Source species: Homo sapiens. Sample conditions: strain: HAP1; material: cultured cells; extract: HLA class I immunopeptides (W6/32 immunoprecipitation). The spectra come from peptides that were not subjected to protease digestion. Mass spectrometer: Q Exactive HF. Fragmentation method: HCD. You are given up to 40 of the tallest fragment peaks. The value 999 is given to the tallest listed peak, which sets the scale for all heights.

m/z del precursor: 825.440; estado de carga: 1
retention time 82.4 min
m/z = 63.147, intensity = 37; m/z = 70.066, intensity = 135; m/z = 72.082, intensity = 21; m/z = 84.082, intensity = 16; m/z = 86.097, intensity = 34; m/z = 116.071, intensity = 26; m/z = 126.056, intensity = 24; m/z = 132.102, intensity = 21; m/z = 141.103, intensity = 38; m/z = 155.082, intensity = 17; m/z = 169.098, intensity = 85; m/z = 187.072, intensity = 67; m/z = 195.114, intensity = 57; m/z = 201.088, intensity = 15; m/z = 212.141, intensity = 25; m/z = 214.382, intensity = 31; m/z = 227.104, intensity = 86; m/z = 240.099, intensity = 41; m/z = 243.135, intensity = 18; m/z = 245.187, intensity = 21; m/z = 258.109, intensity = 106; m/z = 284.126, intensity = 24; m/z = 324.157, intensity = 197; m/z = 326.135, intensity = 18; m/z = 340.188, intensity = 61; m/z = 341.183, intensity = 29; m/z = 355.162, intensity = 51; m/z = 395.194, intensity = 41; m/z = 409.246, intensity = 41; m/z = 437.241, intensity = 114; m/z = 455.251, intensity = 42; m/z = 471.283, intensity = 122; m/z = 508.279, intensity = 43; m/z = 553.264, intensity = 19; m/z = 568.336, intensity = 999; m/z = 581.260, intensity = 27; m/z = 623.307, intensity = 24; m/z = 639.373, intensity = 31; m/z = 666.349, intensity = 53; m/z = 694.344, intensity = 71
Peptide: GEAPPELL
Chance of being right: 98%
Modified residues: none | Chemical formula: C37H60N8O13 | Theoretical neutral mass: 824.4280 Da | Bond coverage: 5 of 7 | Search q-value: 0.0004 | From protein: Tapasin (TAPBP, O15533) | Location: 307-314
Identified fragments: 132.102 (y1), 245.187 (y2), 471.283 (y4), 568.336 (y5), 639.373 (y6), 187.072 (b2), 258.109 (b3), 355.162 (b4), 581.260 (b6), 694.344 (b7), 553.264 (a6), 666.349 (a7), 141.103 (AP-CO internal), 169.098 (AP internal), 195.114 (PP internal), 201.088 (EA internal), 227.104 (PE internal), 243.135 (EL internal), 324.157 (PPE internal), 340.188 (PEL internal), 395.194 (EAPP internal), 437.241 (PPEL internal), 70.066 (imm P), 86.097 (imm L/I)